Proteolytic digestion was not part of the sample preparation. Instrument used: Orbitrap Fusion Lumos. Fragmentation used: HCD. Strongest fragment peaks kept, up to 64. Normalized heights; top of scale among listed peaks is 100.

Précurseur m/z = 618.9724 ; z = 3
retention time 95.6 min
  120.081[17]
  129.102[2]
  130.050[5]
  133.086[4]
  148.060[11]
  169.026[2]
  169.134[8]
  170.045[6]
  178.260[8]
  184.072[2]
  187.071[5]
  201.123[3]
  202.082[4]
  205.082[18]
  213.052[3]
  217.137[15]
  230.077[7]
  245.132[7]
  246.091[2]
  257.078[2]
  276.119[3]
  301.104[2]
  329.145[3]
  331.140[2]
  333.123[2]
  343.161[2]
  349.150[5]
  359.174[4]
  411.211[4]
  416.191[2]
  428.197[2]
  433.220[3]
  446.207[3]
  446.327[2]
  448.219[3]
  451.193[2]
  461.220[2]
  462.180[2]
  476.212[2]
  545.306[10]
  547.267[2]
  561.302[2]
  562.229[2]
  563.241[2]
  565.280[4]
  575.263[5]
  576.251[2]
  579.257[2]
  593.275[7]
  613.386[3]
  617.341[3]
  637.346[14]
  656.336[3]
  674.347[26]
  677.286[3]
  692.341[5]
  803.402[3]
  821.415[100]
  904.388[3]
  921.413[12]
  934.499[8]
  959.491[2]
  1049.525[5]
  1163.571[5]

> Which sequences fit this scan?
1. IMNSFVNDIFERIAGE | confident, 99%

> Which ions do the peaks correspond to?
y(1) = 148.060; y(2) = 205.082; y(3) = 276.119; y(5) = 545.306; y(6) = 674.347; y(7) = 821.415; y(7)++ = 411.211; y(8) = 934.499; y(9) = 1049.525; y(10) = 1163.571; b(2) = 245.132; b(3) = 359.174; b(4) = 446.207; b(5) = 593.275; b(6) = 692.341; b(8) = 921.413; y(1)-H2O = 130.050; y(2)-H2O = 187.071; y(6)-H2O = 656.336; y(7)-H2O = 803.402; b(4)-H2O = 428.197; b(5)-H2O = 575.263; b(5)-NH3 = 576.251; b(8)-NH3 = 904.388; a(2) = 217.137; a(5) = 565.280; internal NS-H2O = 184.072; internal NS = 202.082; internal ND = 230.077; internal MN = 246.091; internal VND = 329.145; internal NSF-H2O = 331.140; internal MNS = 333.123; internal NDI = 343.161; internal NSF = 349.150; internal FER = 433.220; internal NSFV = 448.219; internal FVND = 476.212; Imm-F = 120.081

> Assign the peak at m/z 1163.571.
mz=1163.571; ion=y(10); description=the last 10 residues (NDIFERIAGE), charge 1+